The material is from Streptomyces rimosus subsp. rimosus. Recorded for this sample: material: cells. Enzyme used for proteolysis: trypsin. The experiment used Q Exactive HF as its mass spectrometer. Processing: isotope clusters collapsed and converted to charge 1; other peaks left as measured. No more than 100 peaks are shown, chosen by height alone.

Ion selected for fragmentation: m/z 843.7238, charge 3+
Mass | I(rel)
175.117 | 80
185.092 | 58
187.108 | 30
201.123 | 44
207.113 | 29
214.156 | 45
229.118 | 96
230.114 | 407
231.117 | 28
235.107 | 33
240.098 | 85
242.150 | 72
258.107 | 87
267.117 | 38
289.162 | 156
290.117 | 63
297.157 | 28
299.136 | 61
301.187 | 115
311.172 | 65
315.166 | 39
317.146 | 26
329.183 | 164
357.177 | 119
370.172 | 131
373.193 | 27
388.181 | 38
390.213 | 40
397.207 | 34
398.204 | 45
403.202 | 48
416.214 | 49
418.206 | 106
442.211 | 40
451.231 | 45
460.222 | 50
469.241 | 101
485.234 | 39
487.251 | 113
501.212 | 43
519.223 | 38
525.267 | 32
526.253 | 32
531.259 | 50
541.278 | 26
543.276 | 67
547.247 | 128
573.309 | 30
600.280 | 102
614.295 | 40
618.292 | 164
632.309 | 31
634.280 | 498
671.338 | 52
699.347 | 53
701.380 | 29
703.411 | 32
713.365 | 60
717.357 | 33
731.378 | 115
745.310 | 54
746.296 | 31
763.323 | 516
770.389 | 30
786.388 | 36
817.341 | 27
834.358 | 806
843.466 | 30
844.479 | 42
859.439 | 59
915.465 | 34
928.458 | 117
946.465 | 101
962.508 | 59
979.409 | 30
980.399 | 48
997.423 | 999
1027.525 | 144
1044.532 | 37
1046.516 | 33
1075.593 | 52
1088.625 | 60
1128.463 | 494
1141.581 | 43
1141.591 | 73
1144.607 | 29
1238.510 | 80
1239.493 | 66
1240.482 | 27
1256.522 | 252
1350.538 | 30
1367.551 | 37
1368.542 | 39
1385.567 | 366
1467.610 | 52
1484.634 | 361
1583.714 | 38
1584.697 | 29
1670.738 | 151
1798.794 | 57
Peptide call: SAAVSAMIQSVVEQMYAESEENR
Reliability: 0.99
Molecular formula: C104H169N29O40S2
Theoretical neutral mass: 2528.1523 Da
Matched intensity: 83%
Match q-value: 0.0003
Species: Streptomyces rimosus
Neutral mass: 2528.150 Da
Residues the ladder does not order: S1-A3
Assignments: 175.117 [y1]; 187.108 [internal-VS]; 201.123 [internal-VE-CO]; 207.113 [internal-YA-CO]; 214.156 [internal-IQ-CO]; 229.118 [internal-VE]; 230.114 [b3]; 231.117 [b3 M+1]; 235.107 [internal-YA]; 240.098 [internal-EQ-H2O]; 242.150 [internal-IQ]; 258.107 [internal-EQ]; 289.162 [y2]; 290.117 [internal-SAM]; 297.157 [internal-QSV-H2O]; 301.187 [a4]; 311.172 [b4-H2O]; 315.166 [internal-QSV]; 329.183 [b4]; 357.177 [internal-VEQ]; 373.193 [internal-MIQ]; 398.204 [b5-H2O]; 403.202 [internal-SAMI]; 416.214 [b5]; 418.206 [y3]; 460.222 [internal-MIQS]; 469.241 [b6-H2O]; 487.251 [b6]; 547.247 [y4]; 600.280 [b7-H2O]; 618.292 [b7]; 634.280 [y5]; 713.365 [b8-H2O]; 731.378 [b8]; 745.310 [y6-H2O]; 746.296 [y6-NH3]; 763.323 [y6]; 817.341 [y7-NH3]; 834.358 [y7]; 859.439 [b9]; 928.458 [b10-H2O]; 946.465 [b10]; 979.409 [y8-H2O]; 980.399 [y8-NH3]; 997.423 [y8]; 1027.525 [b11-H2O]; 1128.463 [y9]; 1144.607 [b12]; 1238.510 [y10-H2O]; 1239.493 [y10-NH3]; 1256.522 [y10]; 1367.551 [y11-H2O]; 1368.542 [y11-NH3]; 1385.567 [y11]; 1467.610 [y12-NH3]; 1484.634 [y12]; 1583.714 [y13]; 1670.738 [y14]; 1798.794 [y15]